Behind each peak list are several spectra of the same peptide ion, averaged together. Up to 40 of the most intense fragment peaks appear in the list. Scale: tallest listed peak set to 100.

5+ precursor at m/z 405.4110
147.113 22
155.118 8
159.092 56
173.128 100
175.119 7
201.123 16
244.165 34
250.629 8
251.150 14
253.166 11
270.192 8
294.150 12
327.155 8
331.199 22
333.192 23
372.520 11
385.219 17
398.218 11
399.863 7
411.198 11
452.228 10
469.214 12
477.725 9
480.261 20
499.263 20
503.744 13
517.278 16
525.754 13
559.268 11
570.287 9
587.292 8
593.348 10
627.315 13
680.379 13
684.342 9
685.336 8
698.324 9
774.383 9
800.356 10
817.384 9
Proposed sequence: TVLRN[Deamidated]NAGGHANHSLFWK
Estimated probability: 45%
Other contenders: TVLRNN[Deamidated]AGGHANHSLFWK (prob. 40%); TVLRNNAGGHAN[Deamidated]HSLFWK (prob. 5%)
Protein match: Superoxide dismutase [Mn] (sodA, P00448)
Assignments (top candidate):
147.113 22 y1
155.118 8 ?
159.092 56 imm W
173.128 100 a2
175.119 7 ?
201.123 16 b2
244.165 34 ?
250.629 8 ?
251.150 14 ?
253.166 11 ?
270.192 8 LR internal
294.150 12 ?
327.155 8 ?
331.199 22 ?
333.192 23 y2
372.520 11 ?
385.219 17 LRN[Deamidated] internal
398.218 11 ?
399.863 7 ?
411.198 11 ?
452.228 10 NHSL internal
469.214 12 ?
477.725 9 ?
480.261 20 y3
499.263 20 LRN[Deamidated]N internal
503.744 13 ?
517.278 16 ?
525.754 13 ?
559.268 11 ?
570.287 9 y9++
587.292 8 ?
593.348 10 y4
627.315 13 y11++
680.379 13 y5
684.342 9 ?
685.336 8 ?
698.324 9 ?
774.383 9 ?
800.356 10 ?
817.384 9 ?

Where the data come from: This sample is of Escherichia coli origin. Frag. method: HCD.